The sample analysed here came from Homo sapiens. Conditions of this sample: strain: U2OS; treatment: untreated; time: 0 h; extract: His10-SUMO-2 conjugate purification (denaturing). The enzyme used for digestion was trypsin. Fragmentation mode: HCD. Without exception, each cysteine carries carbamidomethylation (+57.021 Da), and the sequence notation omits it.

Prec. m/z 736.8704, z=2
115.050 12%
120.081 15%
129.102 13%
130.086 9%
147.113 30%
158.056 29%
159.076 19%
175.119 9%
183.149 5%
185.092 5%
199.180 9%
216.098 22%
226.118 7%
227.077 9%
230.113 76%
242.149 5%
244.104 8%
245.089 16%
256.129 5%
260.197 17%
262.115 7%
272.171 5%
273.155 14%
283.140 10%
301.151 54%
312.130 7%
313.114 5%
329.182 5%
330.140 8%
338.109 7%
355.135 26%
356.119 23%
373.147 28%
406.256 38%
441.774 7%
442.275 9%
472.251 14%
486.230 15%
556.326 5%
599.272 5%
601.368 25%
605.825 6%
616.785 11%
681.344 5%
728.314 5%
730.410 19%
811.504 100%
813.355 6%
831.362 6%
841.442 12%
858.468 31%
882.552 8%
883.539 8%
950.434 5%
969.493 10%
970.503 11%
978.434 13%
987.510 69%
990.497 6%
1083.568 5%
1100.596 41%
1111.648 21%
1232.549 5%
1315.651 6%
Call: (+43.01)-NSQLEQENNLLK
Reliability: very high
Not ruled out: -
PTMs: carbamylation on the N-terminus | Formula: C60H101N19O24 | Calculated mass: 1471.7267 Da | Backbone bonds with an ion: 9 of 11 | Taxon: Homo sapiens | Observed mass: 1471.726 Da | Order taken from the database: N8-L10
Ions assigned:
y1-H2O 129.102
y1-NH3 130.086
y1 147.113
b1 158.056
internal-SQ 216.098
b2-H2O 227.077
internal-QL 242.149
b2 245.089
y2 260.197
internal-SQL 329.182
b3-H2O 355.135
b3-NH3 356.119
b3 373.147
b4 486.230
y5 601.368
y10-H2O^2 605.825
y6 730.410
y7-NH3 841.442
y7 858.468
y8-H2O 969.493
y8-H2O+i 970.503
y8 987.510
y9-NH3 1083.568
y9 1100.596